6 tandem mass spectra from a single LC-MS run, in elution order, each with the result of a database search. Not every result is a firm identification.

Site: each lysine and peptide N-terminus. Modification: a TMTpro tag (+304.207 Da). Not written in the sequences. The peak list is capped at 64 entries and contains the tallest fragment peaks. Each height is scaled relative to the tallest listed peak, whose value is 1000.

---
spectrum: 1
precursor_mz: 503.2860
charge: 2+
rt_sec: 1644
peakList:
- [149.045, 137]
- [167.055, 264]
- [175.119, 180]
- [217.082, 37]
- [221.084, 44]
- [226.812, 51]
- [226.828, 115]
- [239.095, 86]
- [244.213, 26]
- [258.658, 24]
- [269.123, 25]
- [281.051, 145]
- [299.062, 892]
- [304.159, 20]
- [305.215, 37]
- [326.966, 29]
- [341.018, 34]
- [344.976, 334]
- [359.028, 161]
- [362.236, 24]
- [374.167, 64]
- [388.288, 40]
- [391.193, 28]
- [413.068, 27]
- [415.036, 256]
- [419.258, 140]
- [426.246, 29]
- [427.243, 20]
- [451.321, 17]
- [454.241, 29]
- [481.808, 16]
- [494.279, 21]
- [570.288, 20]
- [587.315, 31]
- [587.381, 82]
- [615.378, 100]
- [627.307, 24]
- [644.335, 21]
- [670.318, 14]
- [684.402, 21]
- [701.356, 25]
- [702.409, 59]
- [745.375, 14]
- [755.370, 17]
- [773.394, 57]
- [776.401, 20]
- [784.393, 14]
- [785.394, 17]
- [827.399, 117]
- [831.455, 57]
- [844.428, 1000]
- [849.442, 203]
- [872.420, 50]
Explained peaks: 175.119 (y1+); 304.159 (y2+); 305.215 (intact tag); 362.236 (b1+); 374.167 (y3-NH3+); 391.193 (y3+); 419.258 (b2+); 494.279 (parent-H2O++); 570.288 (y5-NH3+); 587.315 (y5+); 587.381 (a4+); 615.378 (b4+); 627.307 (y6-NH3+); 644.335 (y6+); 684.402 (b5-H2O+); 702.409 (b5+); 831.455 (b6+)
ID: GGPVSER
Est. probability: 98%
Runners-up: none close
PTMs: only the fixed ones
Bond coverage: 5 of 6
Precursor neutral mass: 1004.557 Da

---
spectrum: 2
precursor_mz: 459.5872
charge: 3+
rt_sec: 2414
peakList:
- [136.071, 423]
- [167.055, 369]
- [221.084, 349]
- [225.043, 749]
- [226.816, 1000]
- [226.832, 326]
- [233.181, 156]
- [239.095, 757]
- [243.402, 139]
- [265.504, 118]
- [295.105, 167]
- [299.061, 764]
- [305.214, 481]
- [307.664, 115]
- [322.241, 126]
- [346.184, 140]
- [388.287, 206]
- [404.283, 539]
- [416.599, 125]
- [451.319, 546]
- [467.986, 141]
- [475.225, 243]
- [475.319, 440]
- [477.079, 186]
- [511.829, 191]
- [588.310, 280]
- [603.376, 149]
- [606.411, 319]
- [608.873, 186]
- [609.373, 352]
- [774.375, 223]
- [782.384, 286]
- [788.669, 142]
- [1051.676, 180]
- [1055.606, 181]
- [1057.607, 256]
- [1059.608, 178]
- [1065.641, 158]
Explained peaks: 305.214 (intact tag); 346.184 (y3+); 404.283 (b1+); 475.225 (y4+); 475.319 (b2+); 588.310 (y5+); 603.376 (b3+); 774.375 (y7+)
ID: VAQGELENGR
Est. probability: 99%
Runners-up: none close
PTMs: only the fixed ones
Bond coverage: 6 of 9
Precursor neutral mass: 1375.740 Da

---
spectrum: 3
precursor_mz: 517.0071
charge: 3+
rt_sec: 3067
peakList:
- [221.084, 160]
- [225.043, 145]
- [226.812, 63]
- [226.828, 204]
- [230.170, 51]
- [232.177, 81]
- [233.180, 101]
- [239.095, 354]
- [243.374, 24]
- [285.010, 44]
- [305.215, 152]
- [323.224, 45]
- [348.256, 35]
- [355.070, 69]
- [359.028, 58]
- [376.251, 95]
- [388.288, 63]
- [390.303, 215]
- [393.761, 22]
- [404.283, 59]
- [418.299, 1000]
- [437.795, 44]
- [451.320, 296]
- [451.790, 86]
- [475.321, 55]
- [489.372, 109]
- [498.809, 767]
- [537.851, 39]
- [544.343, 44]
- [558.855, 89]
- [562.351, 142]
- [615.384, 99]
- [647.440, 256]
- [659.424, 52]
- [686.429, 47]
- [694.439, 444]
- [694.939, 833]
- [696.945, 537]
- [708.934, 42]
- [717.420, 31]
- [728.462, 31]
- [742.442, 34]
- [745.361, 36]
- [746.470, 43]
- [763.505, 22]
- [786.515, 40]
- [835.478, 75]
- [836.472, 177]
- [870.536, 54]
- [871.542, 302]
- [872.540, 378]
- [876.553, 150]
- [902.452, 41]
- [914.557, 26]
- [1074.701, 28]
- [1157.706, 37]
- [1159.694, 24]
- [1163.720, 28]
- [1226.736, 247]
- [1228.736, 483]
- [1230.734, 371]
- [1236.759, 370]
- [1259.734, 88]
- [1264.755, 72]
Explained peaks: 305.215 (intact tag); 348.256 (a1+); 376.251 (b1+); 393.761 (y4-NH3++); 437.795 (y5++); 451.320 (y1+); 451.790 (b6++); 475.321 (b2+); 537.851 (y7++); 544.343 (b3-H2O+); 562.351 (b3+); 647.440 (y3+); 728.462 (b5-H2O+); 746.470 (b5+); 786.515 (y4-NH3+); 1074.701 (y7+)
ID: AVSIARPVK
Est. probability: 90%
Runners-up: none close
PTMs: only the fixed ones
Bond coverage: 7 of 8
Precursor neutral mass: 1547.999 Da

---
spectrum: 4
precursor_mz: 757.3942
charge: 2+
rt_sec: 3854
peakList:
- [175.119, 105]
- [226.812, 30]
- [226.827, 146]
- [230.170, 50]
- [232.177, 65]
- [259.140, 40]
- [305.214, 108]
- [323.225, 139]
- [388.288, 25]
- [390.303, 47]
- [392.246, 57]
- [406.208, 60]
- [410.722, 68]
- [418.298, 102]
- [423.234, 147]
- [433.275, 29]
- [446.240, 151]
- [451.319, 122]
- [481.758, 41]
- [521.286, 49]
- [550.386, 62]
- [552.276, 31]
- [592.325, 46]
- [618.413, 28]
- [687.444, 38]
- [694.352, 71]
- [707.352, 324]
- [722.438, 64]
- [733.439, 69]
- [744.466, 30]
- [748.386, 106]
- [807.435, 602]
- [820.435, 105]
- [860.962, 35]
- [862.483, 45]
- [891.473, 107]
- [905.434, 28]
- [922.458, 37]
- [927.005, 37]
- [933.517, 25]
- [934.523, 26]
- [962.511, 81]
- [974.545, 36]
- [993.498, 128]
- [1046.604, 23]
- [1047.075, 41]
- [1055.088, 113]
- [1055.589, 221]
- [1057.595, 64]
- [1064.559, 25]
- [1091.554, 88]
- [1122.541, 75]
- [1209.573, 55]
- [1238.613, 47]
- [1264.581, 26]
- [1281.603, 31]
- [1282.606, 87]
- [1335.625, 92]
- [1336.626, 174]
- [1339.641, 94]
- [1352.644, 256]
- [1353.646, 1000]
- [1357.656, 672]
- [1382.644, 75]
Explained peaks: 175.119 (y1+); 259.140 (y2-NH3+); 305.214 (intact tag); 392.246 (b1+); 406.208 (y3-NH3+); 423.234 (y3+); 521.286 (b2+); 552.276 (y4+); 592.325 (b3+); 694.352 (y6+); 707.352 (b4+); 748.386 (parent-H2O++); 807.435 (y7+); 820.435 (b5+); 891.473 (b6+); 905.434 (y8-NH3+); 922.458 (y8+); 962.511 (b7+); 993.498 (y9+); 1091.554 (b8+); 1122.541 (y10+); 1238.613 (b9+)
ID: SEADIAAEFTR
Est. probability: 99%
Runners-up: none close
PTMs: only the fixed ones
Bond coverage: 10 of 10
Precursor neutral mass: 1512.774 Da

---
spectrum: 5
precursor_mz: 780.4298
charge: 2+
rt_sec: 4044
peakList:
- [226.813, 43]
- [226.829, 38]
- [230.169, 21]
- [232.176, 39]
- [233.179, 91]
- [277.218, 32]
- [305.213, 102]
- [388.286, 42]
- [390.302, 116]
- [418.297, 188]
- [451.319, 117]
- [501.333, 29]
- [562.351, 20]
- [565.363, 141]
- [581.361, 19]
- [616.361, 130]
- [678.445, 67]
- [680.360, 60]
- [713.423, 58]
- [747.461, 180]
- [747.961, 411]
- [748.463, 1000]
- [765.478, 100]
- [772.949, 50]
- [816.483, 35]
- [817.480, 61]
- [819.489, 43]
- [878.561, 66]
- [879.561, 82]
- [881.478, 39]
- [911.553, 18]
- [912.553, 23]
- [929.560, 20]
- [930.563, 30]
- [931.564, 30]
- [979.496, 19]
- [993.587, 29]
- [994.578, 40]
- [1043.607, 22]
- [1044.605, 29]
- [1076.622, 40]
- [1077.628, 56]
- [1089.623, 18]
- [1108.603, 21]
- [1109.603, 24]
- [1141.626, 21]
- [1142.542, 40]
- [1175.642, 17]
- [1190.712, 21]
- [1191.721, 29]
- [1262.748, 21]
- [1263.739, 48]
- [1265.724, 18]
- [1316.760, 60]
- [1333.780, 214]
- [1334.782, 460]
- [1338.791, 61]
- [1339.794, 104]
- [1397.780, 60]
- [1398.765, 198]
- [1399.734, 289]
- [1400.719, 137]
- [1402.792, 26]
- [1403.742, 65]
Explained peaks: 305.213 (intact tag); 390.302 (a1+); 418.297 (b1+); 581.361 (b2+); 979.496 (y8+); 1142.542 (y9+)
ID: LYLNSFNQTR
Est. probability: 60%
Runners-up: none close
Precursor neutral mass: 1558.845 Da
Likely co-fragmented peptide: LM[+15.9949]DLSINK/2 at m/z 779.46, with 451.319 (y1+); 565.363 (y2+); 678.445 (y3+); 680.360 (b3+); 765.478 (y4+); 878.561 (y5+); 993.587 (y6+)

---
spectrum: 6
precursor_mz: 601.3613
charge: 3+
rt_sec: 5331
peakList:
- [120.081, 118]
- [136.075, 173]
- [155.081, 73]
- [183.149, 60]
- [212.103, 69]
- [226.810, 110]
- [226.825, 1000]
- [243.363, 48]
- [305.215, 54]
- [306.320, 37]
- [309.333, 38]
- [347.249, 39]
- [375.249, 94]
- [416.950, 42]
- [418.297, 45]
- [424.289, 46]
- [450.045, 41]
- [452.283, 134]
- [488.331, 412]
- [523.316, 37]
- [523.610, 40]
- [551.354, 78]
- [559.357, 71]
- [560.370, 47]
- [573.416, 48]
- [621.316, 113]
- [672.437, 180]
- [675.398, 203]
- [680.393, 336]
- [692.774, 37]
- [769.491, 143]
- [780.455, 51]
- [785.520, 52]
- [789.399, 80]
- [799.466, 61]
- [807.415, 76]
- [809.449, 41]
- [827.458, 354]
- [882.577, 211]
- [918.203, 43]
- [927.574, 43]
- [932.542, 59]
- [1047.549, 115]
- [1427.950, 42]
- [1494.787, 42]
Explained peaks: 305.215 (intact tag); 559.357 (y5+); 621.316 (b3+); 672.437 (y6+); 785.520 (y7+); 789.399 (b5-H2O+); 807.415 (b5+); 882.577 (y8+)
ID: SNDVSLPILVLTAR
Est. probability: 90%
Runners-up: none close
PTMs: only the fixed ones
Bond coverage: 6 of 13
Precursor neutral mass: 1801.062 Da
Likely co-fragmented peptide: LAADVTGVPTLLVAR/3 at m/z 600.70, with 560.370 (b3+); 675.398 (b4+); 769.491 (y7+); 932.542 (b7+)

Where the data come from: Cleaved with trypsin. Which instrument? Orbitrap Fusion Lumos.